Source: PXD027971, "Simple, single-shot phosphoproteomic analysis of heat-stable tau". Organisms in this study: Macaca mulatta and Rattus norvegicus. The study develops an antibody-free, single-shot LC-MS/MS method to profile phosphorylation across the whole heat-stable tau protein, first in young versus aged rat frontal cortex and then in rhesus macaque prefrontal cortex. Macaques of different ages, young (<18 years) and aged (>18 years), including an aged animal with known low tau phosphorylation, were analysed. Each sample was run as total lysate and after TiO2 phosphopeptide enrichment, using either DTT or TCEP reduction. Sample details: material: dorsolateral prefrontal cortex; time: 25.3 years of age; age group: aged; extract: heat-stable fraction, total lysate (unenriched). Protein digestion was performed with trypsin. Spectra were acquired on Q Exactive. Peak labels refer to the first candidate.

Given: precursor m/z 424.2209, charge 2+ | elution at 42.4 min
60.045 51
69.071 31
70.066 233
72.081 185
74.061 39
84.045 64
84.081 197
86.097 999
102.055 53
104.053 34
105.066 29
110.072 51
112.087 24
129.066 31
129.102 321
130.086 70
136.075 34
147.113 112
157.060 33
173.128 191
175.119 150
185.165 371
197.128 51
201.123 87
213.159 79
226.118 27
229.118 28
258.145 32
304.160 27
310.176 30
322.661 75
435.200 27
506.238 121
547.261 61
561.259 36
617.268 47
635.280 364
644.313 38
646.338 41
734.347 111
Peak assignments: y1 +R = 175.119; y2 +E = 304.160; y3 +M = 435.200; y4 +A = 506.238; y5 +E = 635.280; y6 +V = 734.347; b2 +IV = 213.159; y5-H2O = 617.268; a2 = 185.165; internal-VE-CO = 201.123; internal-VE = 229.118; imm. V = 72.081; imm. E-H2O = 84.045; imm. L/I = 86.097; imm. E = 102.055; imm. M = 104.053; imm. R-NH3 = 112.087
Call: IVEAMER, probability 99%
Molecular formula: C35H62N10O12S | Mass error: +0.4 ppm | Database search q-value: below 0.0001 | Precursor neutral mass: 846.427 Da | Stretches of unproven order: none